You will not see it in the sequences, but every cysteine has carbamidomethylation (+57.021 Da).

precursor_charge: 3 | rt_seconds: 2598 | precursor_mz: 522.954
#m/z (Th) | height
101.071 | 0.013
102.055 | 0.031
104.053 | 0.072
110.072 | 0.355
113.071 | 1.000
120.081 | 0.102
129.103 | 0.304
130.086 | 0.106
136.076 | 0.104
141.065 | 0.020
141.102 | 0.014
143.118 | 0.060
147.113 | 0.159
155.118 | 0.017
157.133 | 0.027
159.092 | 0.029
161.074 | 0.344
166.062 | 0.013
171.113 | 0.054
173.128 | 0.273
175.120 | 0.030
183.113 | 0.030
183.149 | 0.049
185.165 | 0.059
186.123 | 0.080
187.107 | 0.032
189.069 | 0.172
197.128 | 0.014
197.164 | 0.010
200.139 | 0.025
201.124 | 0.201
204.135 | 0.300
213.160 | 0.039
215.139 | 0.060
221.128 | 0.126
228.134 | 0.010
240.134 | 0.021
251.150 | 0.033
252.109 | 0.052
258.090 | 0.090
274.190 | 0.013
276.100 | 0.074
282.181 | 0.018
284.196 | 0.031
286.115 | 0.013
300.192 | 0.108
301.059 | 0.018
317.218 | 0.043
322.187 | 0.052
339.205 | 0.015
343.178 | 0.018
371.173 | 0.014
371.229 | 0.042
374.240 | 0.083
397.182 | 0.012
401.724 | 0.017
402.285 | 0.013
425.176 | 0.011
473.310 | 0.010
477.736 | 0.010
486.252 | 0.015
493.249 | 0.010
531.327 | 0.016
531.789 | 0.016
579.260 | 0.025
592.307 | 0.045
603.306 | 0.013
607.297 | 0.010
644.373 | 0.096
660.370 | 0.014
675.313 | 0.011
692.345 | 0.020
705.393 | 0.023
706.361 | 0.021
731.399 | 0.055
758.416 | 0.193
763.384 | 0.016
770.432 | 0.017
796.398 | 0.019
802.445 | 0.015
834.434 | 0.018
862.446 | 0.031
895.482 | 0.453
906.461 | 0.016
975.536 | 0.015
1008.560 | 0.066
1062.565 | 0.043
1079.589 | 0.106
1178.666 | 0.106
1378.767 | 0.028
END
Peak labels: 104.053 [imm(M)], 110.072 [imm(H)], 129.103 [y1-18], 130.086 [y1-17], 143.118 [int VA-28], 147.113 [y1], 161.074 [a2], 171.113 [int VA], 173.128 [int SL-28], 183.113 [int SL-18], 185.165 [int LV-28], 186.123 [y2-18], 187.107 [y2-17], 189.069 [b2], 201.124 [int SL], 204.135 [y2], 213.160 [int LV], 228.134 [int GIG], 251.150 [int LH], 252.109 [int HN], 258.090 [b3-18], 276.100 [b3], 284.196 [int LVA], 286.115 [int NGGG], 300.192 [y3-17], 317.218 [y3], 322.187 [int ALH], 371.173 [b4-18], 371.229 [int SLVA], 374.240 [y4], 473.310 [y5], 531.789 [y12-17^2], 644.373 [y8], 758.416 [y9], 895.482 [y10], 1008.560 [y11], 1062.565 [y12-17], 1079.589 [y12], 1178.666 [y13]
ID: GMSLVALHNGGGVGIGK - 99%
Formula: C67H115N21O20S | Explained intensity: 66% | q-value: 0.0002 | Protein match: Urocanate hydratase (hutU, S5ZXF6) | Position in protein: 578-594

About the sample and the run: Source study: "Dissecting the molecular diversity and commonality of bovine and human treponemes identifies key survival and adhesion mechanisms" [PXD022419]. Sample details: organism: Treponema pedis; material: cell pellet. Protease used: trypsin. Recorded on Q Exactive.